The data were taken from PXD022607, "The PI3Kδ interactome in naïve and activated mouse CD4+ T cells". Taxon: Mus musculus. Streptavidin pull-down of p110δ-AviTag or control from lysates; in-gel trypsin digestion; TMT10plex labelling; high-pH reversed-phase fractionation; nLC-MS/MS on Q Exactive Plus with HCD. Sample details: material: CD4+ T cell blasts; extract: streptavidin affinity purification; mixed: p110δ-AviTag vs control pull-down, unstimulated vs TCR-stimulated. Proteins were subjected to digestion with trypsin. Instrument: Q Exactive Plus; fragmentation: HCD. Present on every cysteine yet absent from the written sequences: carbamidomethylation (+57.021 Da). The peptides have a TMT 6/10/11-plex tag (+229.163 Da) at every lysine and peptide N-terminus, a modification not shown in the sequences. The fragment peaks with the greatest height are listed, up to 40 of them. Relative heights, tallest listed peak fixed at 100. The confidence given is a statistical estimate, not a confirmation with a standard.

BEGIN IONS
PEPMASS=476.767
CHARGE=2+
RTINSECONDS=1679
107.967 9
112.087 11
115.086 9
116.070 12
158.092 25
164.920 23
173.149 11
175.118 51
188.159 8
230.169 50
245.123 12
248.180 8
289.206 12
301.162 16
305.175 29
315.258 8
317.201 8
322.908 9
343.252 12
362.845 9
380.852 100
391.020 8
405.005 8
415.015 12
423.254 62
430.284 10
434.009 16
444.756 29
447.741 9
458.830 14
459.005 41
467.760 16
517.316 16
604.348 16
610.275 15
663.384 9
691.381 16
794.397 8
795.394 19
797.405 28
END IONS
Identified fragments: 175.12 [y1 +R], 610.28 [y6], 343.25 [b1 +L], 430.28 [b2 +S], 517.32 [b3 +S], 604.35 [b4 +S], 691.38 [b5 +S], 158.09 [y1-NH3], 245.12 [y2-NH3], 315.26 [a1], 663.38 [a5], 467.76 [p-H2O²⁺], 112.09 [imm(R-NH3)], 230.17 [cleaved tag]
Suggested sequence: LSSSSSR, secure, 99%
Formula: C35[13C]4H70N11[15N]O15
Theoretical neutral mass: 951.5188 Da
Share of listed intensity explained: 34%
Bonds covered: 6 of 6
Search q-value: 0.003